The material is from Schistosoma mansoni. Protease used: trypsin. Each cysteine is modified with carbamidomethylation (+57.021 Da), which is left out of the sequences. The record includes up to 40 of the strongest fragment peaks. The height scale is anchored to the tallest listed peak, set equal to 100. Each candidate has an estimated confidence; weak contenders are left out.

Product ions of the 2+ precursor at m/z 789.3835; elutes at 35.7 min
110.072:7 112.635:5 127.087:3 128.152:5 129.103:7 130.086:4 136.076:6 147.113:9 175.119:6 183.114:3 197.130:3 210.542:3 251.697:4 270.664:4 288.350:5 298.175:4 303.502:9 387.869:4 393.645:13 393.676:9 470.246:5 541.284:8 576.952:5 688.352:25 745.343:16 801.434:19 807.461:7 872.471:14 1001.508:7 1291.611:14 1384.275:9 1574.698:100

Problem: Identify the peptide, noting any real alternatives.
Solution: LSSSSDEALFAHTGR 0.99

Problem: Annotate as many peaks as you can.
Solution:
* 175.12 = y1
* 470.25 = y4
* 541.28 = y5
* 688.35 = y6
* 801.43 = y7
* 872.47 = y8
* 1001.51 = y9
* 183.11 = b2-18
* 110.07 = Imm-H

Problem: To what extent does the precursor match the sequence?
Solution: The expected m/z is 789.3814, making the error +2.7 ppm.

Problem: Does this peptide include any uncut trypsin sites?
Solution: None present.

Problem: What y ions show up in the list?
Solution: y1, y4, y5, y6, y7, y8 and y9.

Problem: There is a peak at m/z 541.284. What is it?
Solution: The annotation at m/z 541.284 is y5, which stands for the last 5 residues (AHTGR), charge 1+.